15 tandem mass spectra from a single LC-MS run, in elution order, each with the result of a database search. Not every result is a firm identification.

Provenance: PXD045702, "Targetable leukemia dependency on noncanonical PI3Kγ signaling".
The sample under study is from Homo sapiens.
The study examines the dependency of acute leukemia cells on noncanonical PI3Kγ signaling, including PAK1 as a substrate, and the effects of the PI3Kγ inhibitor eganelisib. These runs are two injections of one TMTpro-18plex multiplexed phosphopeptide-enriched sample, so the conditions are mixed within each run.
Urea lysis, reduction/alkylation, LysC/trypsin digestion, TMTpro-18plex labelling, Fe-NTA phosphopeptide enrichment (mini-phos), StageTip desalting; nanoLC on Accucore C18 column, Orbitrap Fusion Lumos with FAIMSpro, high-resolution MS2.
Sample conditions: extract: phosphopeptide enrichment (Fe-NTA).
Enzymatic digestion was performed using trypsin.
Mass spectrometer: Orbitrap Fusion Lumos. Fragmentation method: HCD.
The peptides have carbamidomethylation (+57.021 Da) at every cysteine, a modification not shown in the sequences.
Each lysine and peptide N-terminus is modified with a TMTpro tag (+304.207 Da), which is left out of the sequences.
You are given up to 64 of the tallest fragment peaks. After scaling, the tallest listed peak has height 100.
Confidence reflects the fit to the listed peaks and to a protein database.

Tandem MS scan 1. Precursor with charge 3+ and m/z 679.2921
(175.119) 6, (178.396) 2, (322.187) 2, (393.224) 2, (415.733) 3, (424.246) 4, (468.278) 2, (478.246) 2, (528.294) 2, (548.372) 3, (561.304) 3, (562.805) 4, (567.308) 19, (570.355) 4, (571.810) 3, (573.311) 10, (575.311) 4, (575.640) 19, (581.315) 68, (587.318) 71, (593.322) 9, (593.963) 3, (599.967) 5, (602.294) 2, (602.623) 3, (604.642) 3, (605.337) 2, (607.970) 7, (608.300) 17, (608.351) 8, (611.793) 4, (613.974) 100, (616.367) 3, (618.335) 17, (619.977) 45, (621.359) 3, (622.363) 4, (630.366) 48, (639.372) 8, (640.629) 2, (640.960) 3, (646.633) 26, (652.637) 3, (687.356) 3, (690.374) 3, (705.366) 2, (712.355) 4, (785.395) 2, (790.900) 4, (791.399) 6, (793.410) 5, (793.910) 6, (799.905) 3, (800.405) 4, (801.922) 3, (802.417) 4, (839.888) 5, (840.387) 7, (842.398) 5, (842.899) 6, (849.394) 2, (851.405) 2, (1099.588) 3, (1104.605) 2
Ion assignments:
y1: 175.119
y2: 322.187
y3: 393.224
b4-H3PO4++: 415.733
b1: 468.278
b2: 605.337
y5: 618.335
p-H3PO4+++: 646.633
y6-H3PO4: 687.356
Candidate sequences:
* YHS(ph)RS(ph)RS(ph)PQAFR	90%
Chemical formula: C72[13C]7H126N25[15N]2O30P3

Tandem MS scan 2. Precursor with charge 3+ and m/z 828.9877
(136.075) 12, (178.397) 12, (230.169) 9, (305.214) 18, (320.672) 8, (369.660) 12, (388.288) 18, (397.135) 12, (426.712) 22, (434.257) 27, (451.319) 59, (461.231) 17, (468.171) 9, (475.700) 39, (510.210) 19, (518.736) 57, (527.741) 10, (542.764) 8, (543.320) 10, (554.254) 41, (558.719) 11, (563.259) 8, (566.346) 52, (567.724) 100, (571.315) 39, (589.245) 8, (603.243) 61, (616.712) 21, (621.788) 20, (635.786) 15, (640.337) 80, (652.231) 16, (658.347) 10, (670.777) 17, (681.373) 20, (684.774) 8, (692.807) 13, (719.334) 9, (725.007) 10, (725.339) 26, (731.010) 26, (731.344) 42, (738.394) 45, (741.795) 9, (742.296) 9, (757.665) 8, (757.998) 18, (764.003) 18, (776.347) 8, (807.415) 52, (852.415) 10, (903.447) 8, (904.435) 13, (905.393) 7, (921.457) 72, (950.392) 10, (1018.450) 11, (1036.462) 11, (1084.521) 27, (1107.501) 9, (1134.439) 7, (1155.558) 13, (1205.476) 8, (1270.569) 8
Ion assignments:
imm Y: 136.075
whole tag: 305.214
b3-H3PO4++: 320.672
b3++: 369.660
b5-H3PO4++: 426.712
b1: 434.257
y1: 451.319
y6-H3PO4++: 461.231
b5++: 475.700
b6-H3PO4++: 510.210
y7-H3PO4++: 542.764
a2: 543.320
y2: 566.346
b7-H3PO4++: 567.724
b2: 571.315
b8-H3PO4++: 603.243
b7++: 616.712
b3-H3PO4: 640.337
b8++: 652.231
y3: 681.373
y4: 738.394
b10-H3PO4++: 741.795
b10-H3PO4++ isotope: 742.296
y5-H3PO4: 807.415
b5-H3PO4: 852.415
y5: 905.393
y6-H3PO4: 921.457
b5: 950.392
y7-H3PO4: 1084.521
b7-H3PO4: 1134.439
y8-H3PO4: 1155.558
b8-H3PO4: 1205.476
Candidate sequences:
* EHS(ph)PDS(ph)DAYNS(ph)GDDK	99%
Chemical formula: C81[13C]14H146N21[15N]4O46P3

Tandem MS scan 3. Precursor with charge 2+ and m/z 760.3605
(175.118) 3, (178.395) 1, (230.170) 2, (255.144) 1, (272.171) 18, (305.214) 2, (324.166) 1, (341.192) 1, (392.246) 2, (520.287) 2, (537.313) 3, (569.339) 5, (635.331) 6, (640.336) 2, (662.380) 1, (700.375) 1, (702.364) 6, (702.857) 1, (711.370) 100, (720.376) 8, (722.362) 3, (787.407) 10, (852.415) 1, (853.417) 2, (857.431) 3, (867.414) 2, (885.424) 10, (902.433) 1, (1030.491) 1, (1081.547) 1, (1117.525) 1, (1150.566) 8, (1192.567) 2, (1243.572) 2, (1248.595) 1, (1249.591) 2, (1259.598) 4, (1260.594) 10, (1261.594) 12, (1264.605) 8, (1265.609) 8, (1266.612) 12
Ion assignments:
y1: 175.118
y2-NH3: 255.144
y2: 272.171
whole tag: 305.214
y3-H3PO4: 341.192
b1: 392.246
y5-H3PO4: 537.313
b3: 635.331
y6-H3PO4: 700.375
p-H3PO4++: 711.370
b4: 722.362
y7-H3PO4: 787.407
a5: 857.431
b5-H2O: 867.414
b5: 885.424
y8-H3PO4: 902.433
y9-H3PO4: 1030.491
b7: 1081.547
b8-H3PO4: 1150.566
Candidate sequences:
* SQDSYPVS(ph)PR	99%
Chemical formula: C56[13C]7H100N15[15N]2O24P

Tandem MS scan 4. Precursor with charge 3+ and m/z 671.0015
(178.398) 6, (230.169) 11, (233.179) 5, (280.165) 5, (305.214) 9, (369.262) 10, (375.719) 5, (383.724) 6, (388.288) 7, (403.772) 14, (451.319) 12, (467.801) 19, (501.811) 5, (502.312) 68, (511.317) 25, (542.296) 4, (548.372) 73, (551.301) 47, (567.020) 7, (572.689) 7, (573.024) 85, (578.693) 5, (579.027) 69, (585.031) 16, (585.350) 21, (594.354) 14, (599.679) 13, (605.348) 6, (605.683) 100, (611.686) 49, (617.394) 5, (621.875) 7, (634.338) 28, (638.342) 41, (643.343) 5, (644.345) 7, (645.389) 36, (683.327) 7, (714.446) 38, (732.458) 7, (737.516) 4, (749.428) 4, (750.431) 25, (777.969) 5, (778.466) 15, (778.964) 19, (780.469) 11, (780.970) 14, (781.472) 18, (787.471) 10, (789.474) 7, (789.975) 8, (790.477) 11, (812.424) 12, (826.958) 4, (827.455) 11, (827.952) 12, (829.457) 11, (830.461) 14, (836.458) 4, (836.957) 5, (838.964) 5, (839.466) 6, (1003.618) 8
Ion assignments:
whole tag: 305.214
b1++: 369.262
b2-H3PO4++: 403.772
y1: 451.319
b3-H3PO4++: 467.801
y2: 548.372
b4-H3PO4++: 551.301
y3-H3PO4: 617.394
p-H3PO4+++: 638.342
b6-H3PO4++: 683.327
y4-H3PO4: 714.446
b1: 737.516
y4: 812.424
Candidate sequences:
* KS(ph)QS(ph)PS(ph)PK	99%
Chemical formula: C60[13C]21H141N14[15N]6O31P3

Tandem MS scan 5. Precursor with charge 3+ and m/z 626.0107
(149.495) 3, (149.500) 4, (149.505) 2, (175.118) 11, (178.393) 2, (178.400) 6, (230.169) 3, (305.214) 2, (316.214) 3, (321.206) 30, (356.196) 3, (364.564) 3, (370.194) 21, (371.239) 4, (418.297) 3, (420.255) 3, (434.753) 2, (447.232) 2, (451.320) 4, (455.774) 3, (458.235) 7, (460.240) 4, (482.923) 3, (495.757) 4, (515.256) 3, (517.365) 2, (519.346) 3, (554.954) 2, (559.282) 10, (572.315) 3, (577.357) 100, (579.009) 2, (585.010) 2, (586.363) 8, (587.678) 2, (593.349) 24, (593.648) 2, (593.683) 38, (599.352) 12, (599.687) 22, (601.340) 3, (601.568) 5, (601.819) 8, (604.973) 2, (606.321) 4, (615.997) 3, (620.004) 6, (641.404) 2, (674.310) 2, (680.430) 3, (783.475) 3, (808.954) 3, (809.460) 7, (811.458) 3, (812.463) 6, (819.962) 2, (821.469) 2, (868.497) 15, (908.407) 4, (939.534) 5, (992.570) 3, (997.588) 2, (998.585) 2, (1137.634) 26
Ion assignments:
y1: 175.118
whole tag: 305.214
b3-H3PO4++: 321.206
b3++: 370.194
b5-H3PO4++: 420.255
y9++: 434.753
b6-H3PO4++: 455.774
b5-H2O++: 460.240
b6-H2O++: 495.757
p-H3PO4+++: 593.349
p-H3PO4+++ isotope: 593.683
y6: 601.340
p-H2O+++: 620.004
b3-H3PO4: 641.404
y9: 868.497
y10: 939.534
y12: 1137.634
Candidate sequences:
* PRT(ph)PTAPAVNLAGAR	60%

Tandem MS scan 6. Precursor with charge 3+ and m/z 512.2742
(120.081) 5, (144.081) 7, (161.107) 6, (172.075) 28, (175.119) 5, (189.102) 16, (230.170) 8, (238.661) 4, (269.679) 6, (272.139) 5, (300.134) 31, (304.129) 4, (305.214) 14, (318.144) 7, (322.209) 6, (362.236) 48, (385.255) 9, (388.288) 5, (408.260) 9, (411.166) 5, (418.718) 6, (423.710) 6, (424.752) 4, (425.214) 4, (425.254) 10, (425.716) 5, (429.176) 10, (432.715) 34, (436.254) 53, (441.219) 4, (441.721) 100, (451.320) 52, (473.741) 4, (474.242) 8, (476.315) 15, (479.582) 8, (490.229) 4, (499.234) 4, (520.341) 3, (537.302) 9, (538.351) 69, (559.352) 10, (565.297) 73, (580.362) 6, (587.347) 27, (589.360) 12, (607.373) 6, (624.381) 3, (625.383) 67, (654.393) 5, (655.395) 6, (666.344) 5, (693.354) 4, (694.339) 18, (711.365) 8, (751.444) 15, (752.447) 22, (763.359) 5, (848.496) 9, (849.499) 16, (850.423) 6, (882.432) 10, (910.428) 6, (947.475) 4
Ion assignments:
imm F: 120.081
y2++: 269.679
int S(-h2o)FS: 304.129
whole tag: 305.214
a1: 408.260
b1: 436.254
y1: 451.320
y2-H2O: 520.341
a2: 537.302
y2: 538.351
b2: 565.297
y3-H2O: 607.373
y3: 625.383
a3: 666.344
b3: 694.339
b4: 763.359
a5: 882.432
b5: 910.428
Candidate sequences:
* MEES(-h2o)FSSK	80%
* MEESFS(-h2o)SK	5%

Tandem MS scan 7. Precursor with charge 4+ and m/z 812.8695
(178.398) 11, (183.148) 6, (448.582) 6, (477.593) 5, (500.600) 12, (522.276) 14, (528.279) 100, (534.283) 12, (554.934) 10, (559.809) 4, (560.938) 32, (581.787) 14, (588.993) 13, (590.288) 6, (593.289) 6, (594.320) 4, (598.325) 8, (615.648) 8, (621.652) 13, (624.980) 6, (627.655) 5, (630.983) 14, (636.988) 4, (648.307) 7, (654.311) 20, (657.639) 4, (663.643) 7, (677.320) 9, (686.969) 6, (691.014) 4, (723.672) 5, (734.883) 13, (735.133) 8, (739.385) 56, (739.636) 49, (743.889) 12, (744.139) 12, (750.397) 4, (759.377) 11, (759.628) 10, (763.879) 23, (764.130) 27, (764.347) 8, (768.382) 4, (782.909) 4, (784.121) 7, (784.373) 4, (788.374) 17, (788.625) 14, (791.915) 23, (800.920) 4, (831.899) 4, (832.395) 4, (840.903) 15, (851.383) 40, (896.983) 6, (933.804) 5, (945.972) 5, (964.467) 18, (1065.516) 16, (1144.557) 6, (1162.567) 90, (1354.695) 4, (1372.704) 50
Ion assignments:
b7++: 559.809
y11++: 581.787
y5: 590.288
b8-H3PO4++: 594.320
y6: 677.320
y7: 764.347
p-H3PO4++++: 788.374
p-H3PO4++++ isotope: 788.625
y8: 851.383
y9: 964.467
y10: 1065.516
y11-H2O: 1144.557
y11: 1162.567
y13-H2O: 1354.695
y13: 1372.704
Candidate sequences:
* LREQGTES(ph)RSS(ph)T(ph)PLPTISSSAENTR	30%
* LREQGTES(ph)RS(ph)ST(ph)PLPTISSSAENTR	30%
* LREQGTES(ph)RS(ph)S(ph)TPLPTISSSAENTR	15%
* LREQGTESRS(ph)S(ph)T(ph)PLPTISSSAENTR	5%

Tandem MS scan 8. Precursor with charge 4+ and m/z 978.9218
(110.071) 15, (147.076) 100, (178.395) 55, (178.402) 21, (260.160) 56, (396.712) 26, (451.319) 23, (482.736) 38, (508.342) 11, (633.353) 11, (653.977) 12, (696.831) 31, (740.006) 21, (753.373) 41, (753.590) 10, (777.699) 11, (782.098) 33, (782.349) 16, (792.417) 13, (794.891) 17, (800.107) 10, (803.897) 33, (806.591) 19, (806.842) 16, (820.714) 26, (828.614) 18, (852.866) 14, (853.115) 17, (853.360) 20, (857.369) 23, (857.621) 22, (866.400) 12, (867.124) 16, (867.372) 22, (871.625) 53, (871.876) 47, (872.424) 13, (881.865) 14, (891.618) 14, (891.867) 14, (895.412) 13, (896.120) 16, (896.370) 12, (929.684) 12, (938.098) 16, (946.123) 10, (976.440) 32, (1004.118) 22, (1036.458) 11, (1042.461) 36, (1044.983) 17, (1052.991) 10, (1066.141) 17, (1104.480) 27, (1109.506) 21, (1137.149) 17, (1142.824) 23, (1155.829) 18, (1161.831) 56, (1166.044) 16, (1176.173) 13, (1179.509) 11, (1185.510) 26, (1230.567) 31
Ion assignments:
imm H: 110.071
y1: 147.076
y2: 260.160
b4++: 396.712
b6++: 482.736
b15+++: 653.977
b10++: 696.831
b17+++: 740.006
b11++: 753.373
b18+++: 777.699
b4: 792.417
b12-H2O++: 794.891
b12++: 803.897
b19+++: 820.714
b20+++: 866.400
b13++: 872.424
b16++: 1044.983
b17++: 1109.506
b27+++: 1137.149
b18++: 1166.044
b19++: 1230.567
Candidate sequences:
* TRDDGDEEGLLTHSEEELEHS(ph)QDTDADDGALQ via the M+1 peak	60%
* TRDDGDEEGLLTHSEEELEHSQDT(ph)DADDGALQ via the M+1 peak	30%

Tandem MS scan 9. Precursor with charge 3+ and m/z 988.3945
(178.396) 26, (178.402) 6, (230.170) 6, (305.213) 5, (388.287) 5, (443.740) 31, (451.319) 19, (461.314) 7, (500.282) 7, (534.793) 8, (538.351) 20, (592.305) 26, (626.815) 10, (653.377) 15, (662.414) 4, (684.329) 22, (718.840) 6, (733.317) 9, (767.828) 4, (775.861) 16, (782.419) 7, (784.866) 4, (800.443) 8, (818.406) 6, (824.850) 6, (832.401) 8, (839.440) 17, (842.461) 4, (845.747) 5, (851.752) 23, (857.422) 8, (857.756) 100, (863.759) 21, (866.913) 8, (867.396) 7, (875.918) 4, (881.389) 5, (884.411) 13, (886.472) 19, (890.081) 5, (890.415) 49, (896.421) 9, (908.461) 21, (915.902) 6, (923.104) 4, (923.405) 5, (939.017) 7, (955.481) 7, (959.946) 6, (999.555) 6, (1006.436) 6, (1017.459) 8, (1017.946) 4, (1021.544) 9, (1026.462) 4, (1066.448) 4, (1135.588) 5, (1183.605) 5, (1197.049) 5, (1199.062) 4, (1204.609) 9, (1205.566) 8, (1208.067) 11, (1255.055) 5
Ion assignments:
whole tag: 305.213
b4++: 443.740
y1: 451.319
b1: 461.314
b5++: 500.282
b6-H3PO4++: 534.793
y2: 538.351
b7-H3PO4++: 592.305
y3: 653.377
b9-H3PO4++: 733.317
y4: 782.419
y5: 839.440
b4: 886.472
y6-H3PO4: 908.461
b5: 999.555
y6: 1006.436
y7-H3PO4: 1021.544
y8-H3PO4: 1135.588
b7-H3PO4: 1183.605
Candidate sequences:
* RFYDLS(ph)DS(ph)DS(ph)NLS(ph)GEDSK	99%
Chemical formula: C100[13C]14H181N25[15N]4O54P4

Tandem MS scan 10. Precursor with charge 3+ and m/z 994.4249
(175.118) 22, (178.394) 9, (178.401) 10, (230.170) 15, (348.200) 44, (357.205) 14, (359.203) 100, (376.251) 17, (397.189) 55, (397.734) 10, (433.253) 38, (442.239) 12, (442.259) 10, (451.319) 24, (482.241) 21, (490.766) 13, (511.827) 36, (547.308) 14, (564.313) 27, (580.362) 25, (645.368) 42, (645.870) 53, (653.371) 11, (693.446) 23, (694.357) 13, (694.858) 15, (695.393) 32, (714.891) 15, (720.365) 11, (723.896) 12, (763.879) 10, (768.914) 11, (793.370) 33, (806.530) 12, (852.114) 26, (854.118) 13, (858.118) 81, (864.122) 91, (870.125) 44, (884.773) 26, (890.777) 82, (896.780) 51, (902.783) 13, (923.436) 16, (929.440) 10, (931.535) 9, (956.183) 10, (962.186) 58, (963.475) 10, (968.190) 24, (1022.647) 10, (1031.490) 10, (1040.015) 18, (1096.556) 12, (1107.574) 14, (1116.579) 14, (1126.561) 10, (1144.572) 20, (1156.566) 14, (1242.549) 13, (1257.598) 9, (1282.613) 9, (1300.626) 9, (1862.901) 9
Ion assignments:
y1: 175.118
y6-H3PO4++: 348.200
y3: 359.203
b1: 376.251
y6++: 397.189
y7-H3PO4++: 397.734
y8-H3PO4++: 433.253
y4-H3PO4: 442.239
y8++: 482.241
y9-H3PO4++: 490.766
y10-H3PO4++: 547.308
b3: 564.313
y12-H3PO4++: 645.368
y12-H3PO4++ isotope: 645.870
y12++: 694.357
y12++ isotope: 694.858
y6-H3PO4: 695.393
b5-H3PO4: 720.365
y6: 793.370
y8: 963.475
b9-H3PO4: 1242.549
Candidate sequences:
* AGMSS(ph)NQS(ph)ISS(ph)PVLDAVPRT(ph)PSR	40%
* AGMS(ph)SNQS(ph)ISS(ph)PVLDAVPRT(ph)PSR	30%
* AGMSS(ph)NQSIS(ph)S(ph)PVLDAVPRT(ph)PSR	10%
* AGMS(ph)SNQSIS(ph)S(ph)PVLDAVPRT(ph)PSR	5%

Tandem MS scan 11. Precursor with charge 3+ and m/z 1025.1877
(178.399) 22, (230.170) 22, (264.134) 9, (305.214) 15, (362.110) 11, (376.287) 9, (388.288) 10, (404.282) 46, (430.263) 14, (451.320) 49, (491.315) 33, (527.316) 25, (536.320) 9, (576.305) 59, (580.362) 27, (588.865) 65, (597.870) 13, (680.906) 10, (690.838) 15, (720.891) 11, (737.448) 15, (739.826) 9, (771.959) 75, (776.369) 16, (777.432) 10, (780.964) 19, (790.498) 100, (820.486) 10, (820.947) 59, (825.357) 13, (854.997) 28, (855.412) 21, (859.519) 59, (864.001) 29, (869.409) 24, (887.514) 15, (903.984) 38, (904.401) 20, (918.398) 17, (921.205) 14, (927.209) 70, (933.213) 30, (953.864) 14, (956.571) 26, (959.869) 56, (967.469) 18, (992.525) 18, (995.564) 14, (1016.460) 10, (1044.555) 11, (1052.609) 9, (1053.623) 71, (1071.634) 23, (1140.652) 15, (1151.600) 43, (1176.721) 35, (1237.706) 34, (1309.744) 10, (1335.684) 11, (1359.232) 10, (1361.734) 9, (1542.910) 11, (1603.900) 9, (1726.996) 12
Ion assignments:
whole tag: 305.214
int PPS(ph): 362.110
a1: 376.287
b1: 404.282
y5-H3PO4++: 430.263
y1: 451.320
b2: 491.315
y7-H3PO4++: 527.316
y7++: 576.305
y2: 580.362
b6-H3PO4++: 588.865
b8-H3PO4++: 680.906
b8-H2O++: 720.891
b9-H3PO4++: 737.448
b9-H2O++: 777.432
y4: 790.498
b10-H3PO4++: 820.947
y5-H3PO4: 859.519
y6-H3PO4: 956.571
p-H3PO4+++: 992.525
y7-H3PO4: 1053.623
y8-H3PO4: 1140.652
y7: 1151.600
b6-H3PO4: 1176.721
y9-H3PO4: 1237.706
y9: 1335.684
Candidate sequences:
* VSPSKS(ph)PSLS(ph)PSPPS(ph)PLEK	70%
* VSPSKS(ph)PS(ph)LSPSPPS(ph)PLEK	10%
* VSPS(ph)KSPSLS(ph)PSPPS(ph)PLEK	10%
* VSPSKSPS(ph)LS(ph)PSPPS(ph)PLEK	5%

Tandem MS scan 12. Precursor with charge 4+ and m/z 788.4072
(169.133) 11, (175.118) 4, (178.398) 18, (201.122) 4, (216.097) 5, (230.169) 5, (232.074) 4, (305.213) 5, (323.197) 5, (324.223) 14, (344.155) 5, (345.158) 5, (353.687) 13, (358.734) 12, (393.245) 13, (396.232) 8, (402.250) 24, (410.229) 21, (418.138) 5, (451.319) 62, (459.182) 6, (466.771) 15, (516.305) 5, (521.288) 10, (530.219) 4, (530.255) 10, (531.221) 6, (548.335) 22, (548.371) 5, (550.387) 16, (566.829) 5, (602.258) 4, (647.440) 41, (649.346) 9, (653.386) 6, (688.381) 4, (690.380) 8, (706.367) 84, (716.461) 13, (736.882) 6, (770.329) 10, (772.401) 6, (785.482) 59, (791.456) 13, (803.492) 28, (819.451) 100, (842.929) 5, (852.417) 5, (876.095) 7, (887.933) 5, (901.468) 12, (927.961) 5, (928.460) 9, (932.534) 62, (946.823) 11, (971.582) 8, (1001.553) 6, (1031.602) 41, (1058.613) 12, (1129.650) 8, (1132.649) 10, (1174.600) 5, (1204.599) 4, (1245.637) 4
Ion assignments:
int VT: 201.122
int TN: 216.097
int AC: 232.074
whole tag: 305.213
y3++: 324.223
int TNQ: 344.155
int CAL: 345.158
y4-H3PO4++: 358.734
y5-H3PO4++: 402.250
int DACA: 418.138
y1: 451.319
int TNQD: 459.182
b2: 521.288
y2: 550.387
y3: 647.440
b3: 649.346
b4: 706.367
y4-H3PO4: 716.461
a5: 791.456
y5-H3PO4: 803.492
b5: 819.451
y5: 901.468
b6: 932.534
b7: 1031.602
b8: 1132.649
y8: 1174.600
y9: 1245.637
Candidate sequences:
* TDQGILVTNQDACALASSVSS(ph)PVK via the M+1 peak	95%
Chemical formula: C118[13C]14H224N31[15N]4O48PS

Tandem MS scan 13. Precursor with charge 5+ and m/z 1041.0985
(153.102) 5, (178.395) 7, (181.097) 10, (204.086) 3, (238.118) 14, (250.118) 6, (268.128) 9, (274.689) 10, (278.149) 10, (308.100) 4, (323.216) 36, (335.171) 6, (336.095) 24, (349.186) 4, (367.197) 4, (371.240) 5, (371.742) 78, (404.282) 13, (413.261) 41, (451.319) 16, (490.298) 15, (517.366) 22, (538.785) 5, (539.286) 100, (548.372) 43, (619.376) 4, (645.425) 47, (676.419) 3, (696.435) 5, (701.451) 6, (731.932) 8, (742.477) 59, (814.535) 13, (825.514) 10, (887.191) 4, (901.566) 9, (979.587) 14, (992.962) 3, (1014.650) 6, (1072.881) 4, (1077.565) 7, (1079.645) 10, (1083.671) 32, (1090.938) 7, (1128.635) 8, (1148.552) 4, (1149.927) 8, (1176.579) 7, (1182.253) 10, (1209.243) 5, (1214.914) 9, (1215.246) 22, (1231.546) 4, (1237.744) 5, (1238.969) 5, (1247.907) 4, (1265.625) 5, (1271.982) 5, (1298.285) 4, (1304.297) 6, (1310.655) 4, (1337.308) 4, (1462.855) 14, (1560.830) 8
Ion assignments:
y2++: 274.689
y3++: 323.216
int PGT(ph): 336.095
y4++: 371.742
b1: 404.282
y5-H3PO4++: 413.261
y1: 451.319
y7-H3PO4++: 490.298
b2: 517.366
y7++: 539.286
y2: 548.372
y3: 645.425
b4: 701.451
y4: 742.477
b5: 814.535
y5-H3PO4: 825.514
b6: 901.566
y7-H3PO4: 979.587
b7: 1014.650
y7: 1077.565
b8-H3PO4: 1083.671
b16-H3PO4++: 1128.635
b10-H3PO4: 1237.744
b12-H3PO4: 1462.855
b12: 1560.830
Candidate sequences:
* VLPSISLS(ph)PGPQPPKS(ph)PGPHS(ph)EEEDEAEPSTVPGT(ph)PPPK	40%
* VLPSISLS(ph)PGPQPPKS(ph)PGPHSEEEDEAEPS(ph)TVPGT(ph)PPPK	40%
* VLPSISLS(ph)PGPQPPKS(ph)PGPHSEEEDEAEPST(ph)VPGT(ph)PPPK	5%

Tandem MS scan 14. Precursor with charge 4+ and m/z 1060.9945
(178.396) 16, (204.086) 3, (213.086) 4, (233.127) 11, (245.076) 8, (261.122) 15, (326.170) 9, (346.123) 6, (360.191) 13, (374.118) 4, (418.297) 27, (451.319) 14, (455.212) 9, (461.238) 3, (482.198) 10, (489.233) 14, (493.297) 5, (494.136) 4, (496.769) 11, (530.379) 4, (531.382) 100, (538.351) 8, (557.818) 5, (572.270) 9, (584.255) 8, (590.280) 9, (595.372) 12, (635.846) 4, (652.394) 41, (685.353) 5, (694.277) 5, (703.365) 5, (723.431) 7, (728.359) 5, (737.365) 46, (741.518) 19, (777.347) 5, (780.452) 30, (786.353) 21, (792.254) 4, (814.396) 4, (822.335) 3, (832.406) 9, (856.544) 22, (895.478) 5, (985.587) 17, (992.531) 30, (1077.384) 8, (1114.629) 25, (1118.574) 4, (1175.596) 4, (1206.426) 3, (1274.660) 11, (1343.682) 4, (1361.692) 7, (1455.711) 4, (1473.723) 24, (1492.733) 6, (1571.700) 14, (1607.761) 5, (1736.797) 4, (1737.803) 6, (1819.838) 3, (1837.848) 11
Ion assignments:
int PD: 213.086
int PY-CO: 233.127
int DE: 245.076
int PY: 261.122
int PLD: 326.170
int DET: 346.123
int PYV: 360.191
int DEE: 374.118
b1: 418.297
y1: 451.319
int PLDE: 455.212
int TPYV: 461.238
int PYVE: 489.233
int CSMD: 494.136
y8++: 496.769
b2: 531.382
y2: 538.351
int PLDEE: 584.255
int PYVET: 590.280
y3: 595.372
y4: 652.394
int PYVETL: 703.365
y5: 723.431
y15-H3PO4++: 737.365
b4: 741.518
y15-H2O++: 777.347
y6: 780.452
y15++: 786.353
b5: 856.544
y7: 895.478
b6: 985.587
y8: 992.531
b7: 1114.629
y10-H3PO4: 1118.574
y11-H3PO4: 1175.596
b8: 1274.660
b9-H2O: 1343.682
b9: 1361.692
y15-H3PO4: 1473.723
b10: 1492.733
y15: 1571.700
b11: 1607.761
b12: 1736.797
b12 isotope: 1737.803
b13-H2O: 1819.838
b13: 1837.848
Candidate sequences:
* LIPLDEECSMDETPYVETLEPGGSGGS(ph)PDGAGGSK via the M+1 peak	95%
Chemical formula: C164[13C]14H282N39[15N]4O69PS2

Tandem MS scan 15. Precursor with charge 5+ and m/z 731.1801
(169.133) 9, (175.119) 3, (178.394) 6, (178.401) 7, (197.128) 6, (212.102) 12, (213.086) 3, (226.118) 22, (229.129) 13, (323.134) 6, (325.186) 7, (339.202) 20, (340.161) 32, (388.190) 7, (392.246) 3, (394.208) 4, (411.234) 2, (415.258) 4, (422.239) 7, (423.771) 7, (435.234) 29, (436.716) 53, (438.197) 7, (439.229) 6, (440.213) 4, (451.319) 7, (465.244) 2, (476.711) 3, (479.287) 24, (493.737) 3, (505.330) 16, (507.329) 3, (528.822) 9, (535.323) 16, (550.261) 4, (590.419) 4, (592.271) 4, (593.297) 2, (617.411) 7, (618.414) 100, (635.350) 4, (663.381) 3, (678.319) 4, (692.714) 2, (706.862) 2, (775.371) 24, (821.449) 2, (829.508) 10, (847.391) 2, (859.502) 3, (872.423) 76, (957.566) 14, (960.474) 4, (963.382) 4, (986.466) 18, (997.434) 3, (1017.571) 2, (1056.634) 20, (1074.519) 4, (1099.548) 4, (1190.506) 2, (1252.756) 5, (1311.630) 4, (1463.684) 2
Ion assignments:
int VP-CO: 169.133
y1: 175.119
int VP: 197.128
int PN: 212.102
int PD: 213.086
int PQ: 226.118
int LPN: 325.186
int PQL: 339.202
int PNQ: 340.161
y6++: 388.190
b1: 392.246
int PVPQ: 422.239
y3: 435.234
y7++: 436.716
int PPQD: 438.197
int PNQV: 439.229
int PDLN: 440.213
y8++: 493.737
b2: 505.330
int PVPQL: 535.323
y4: 550.261
a3: 590.419
b3: 618.414
int PNQVPV: 635.350
int PQLPVQ: 663.381
y5: 678.319
y6: 775.371
b5: 829.508
y7: 872.423
b6: 957.566
y8: 986.466
b7: 1056.634
y9: 1099.548
b9: 1252.756
y11: 1311.630
Candidate sequences:
* SLLPNQVPVPQLPVQSATS(ph)PDLNPPQDPYR	70%
* SLLPNQVPVPQLPVQS(ph)ATSPDLNPPQDPYR	15%
* SLLPNQVPVPQLPVQSAT(ph)SPDLNPPQDPYR	10%